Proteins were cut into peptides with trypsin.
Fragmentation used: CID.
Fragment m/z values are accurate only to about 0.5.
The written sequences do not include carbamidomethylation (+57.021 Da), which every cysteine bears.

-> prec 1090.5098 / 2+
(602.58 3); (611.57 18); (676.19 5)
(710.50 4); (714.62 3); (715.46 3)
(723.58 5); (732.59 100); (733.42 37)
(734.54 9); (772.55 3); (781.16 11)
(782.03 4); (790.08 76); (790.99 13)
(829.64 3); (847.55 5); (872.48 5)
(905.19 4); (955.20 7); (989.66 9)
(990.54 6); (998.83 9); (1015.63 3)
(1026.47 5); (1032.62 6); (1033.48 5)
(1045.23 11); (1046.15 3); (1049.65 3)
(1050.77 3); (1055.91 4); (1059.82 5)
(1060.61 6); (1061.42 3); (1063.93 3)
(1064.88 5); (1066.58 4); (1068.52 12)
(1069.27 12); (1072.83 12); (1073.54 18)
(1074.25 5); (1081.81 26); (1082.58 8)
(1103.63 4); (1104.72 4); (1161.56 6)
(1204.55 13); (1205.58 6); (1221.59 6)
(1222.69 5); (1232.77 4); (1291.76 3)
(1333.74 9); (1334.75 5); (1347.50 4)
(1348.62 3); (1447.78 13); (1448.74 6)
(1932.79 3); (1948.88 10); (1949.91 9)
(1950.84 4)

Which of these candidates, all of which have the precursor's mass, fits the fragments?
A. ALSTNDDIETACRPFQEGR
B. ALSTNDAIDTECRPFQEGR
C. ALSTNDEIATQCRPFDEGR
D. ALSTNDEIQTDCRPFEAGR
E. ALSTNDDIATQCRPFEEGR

Answer: A

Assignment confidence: 0.99
Matched peaks: y10 2+ at 611.57 | y12 2+ at 732.59 | y13-H2O 2+ at 781.16 | y13 2+ at 790.08 | y14 2+ at 847.55 | y7-NH3 at 872.48 | y16 2+ at 955.20 | y17-H2O 2+ at 989.66 | y17 2+ at 998.83 | y8 at 1049.65 | b10 at 1060.61 | b10 13C at 1061.42 | p-H2O 2+ at 1081.81 | y10-NH3 at 1204.55 | y10-NH3 13C at 1205.58 | y10 at 1221.59 | y10 13C at 1222.69 | b12 at 1291.76 | y11-NH3 at 1333.74 | y11-NH3 13C at 1334.75 | b13 at 1447.78 | b13 13C at 1448.74 | b17 at 1948.88 | b17 13C at 1949.91